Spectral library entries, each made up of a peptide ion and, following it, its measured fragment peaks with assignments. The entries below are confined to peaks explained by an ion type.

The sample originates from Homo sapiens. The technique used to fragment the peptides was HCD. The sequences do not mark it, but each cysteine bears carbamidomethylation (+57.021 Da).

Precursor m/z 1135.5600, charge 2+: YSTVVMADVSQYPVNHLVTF
201.123 ... 19 (int. TV)
233.092 ... 16 (b2-H2O)
270.144 ... 27 (int. STV-H2O)
288.155 ... 16 (int. STV)
334.140 ... 89 (b3-H2O)
352.152 ... 22 (b3)
365.192 ... 14 (int. NHL)
387.224 ... 27 (int. STVV)
417.180 ... 17 (int. VMAD)
423.226 ... 19 (a4)
433.207 ... 76 (b4-H2O)
448.228 ... 17 (int. PVNH)
451.218 ... 38 (b4)
532.274 ... 27 (b5-H2O)
550.287 ... 23 (b5)
561.315 ... 49 (int. PVNHL)
616.346 ... 26 (y5)
660.383 ... 56 (int. PVNHLV)
730.392 ... 19 (y6)
867.390 ... 16 (b8)
909.476 ... 14 (y8-NH3)
926.509 ... 100 (y8)
1089.572 ... 53 (y9)
1304.664 ... 68 (y11)
1518.760 ... 44 (y13)
1589.793 ... 55 (y14)
1720.838 ... 70 (y15)
1819.910 ... 42 (y16)
ID confidence: 0.99

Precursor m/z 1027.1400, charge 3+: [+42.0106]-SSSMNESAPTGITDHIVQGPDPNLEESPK
244.092 ... 10 (int. NE)
244.166 ... 25 (y2)
286.102 ... 33 (b3-H2O)
304.113 ... 10 (b3)
331.197 ... 8 (y3)
417.146 ... 11 (b4-H2O)
460.239 ... 18 (y4)
532.171 ... 11 (b5-NH3)
589.283 ... 7 (y5)
678.240 ... 18 (b6)
684.363 ... 8 (y6-H2O)
818.303 ... 9 (b8-H2O)
913.461 ... 100 (y8)
938.456 ... 6 (y17²⁺)
1017.470 ... 9 (b20-H2O²⁺)
1122.566 ... 56 (y21²⁺)
1125.541 ... 27 (y10)
1158.088 ... 11 (y22²⁺)
1182.562 ... 44 (y11)
1201.601 ... 26 (y23²⁺)
1293.588 ... 26 (y12-NH3)
1310.616 ... 19 (y12)
1409.692 ... 33 (y13)
1670.749 ... 9 (b16)
ID confidence: 0.99

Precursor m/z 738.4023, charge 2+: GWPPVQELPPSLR
175.119 ... 3 (y1)
201.123 ... 3 (int. SL)
216.114 ... 2 (a2)
244.108 ... 5 (b2)
294.181 ... 2 (int. PPV)
422.240 ... 1 (int. PPVQ)
454.229 ... 1 (int. PVQE)
551.283 ... 2 (int. PPVQE)
568.325 ... 3 (y10²⁺)
569.340 ... 11 (y5)
608.344 ... 1 (y11-NH3²⁺)
616.852 ... 100 (y11²⁺)
682.424 ... 3 (y6)
811.465 ... 2 (y7)
939.521 ... 4 (y8)
1038.586 ... 2 (y9)
1135.645 ... 9 (y10)
1232.700 ... 4 (y11)
ID confidence: 0.99

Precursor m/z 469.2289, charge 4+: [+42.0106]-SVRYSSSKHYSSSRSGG
110.073 ... 30 (Imm-H)
130.051 ... 26 (b1)
136.077 ... 96 (Imm-Y)
201.125 ... 9 (a2)
301.134 ... 7 (int. HY)
385.224 ... 45 (b3)
407.204 ... 9 (int. RYS)
442.217 ... 10 (b11³⁺)
463.228 ... 22 (y5)
464.731 ... 22 (p-H2O⁴⁺)
464.975 ... 17 (p-NH3⁴⁺)
528.768 ... 72 (b9-H2O²⁺)
537.775 ... 24 (b9²⁺)
548.286 ... 32 (b4)
549.269 ... 28 (y15³⁺)
550.263 ... 91 (y6)
576.778 ... 16 (y11²⁺)
582.288 ... 79 (y16³⁺)
611.291 ... 7 (y12-H2O²⁺)
611.788 ... 8 (y12-NH3²⁺)
620.296 ... 43 (y12²⁺)
637.295 ... 100 (y7)
663.814 ... 19 (y13²⁺)
800.358 ... 74 (y8)
ID confidence: 0.99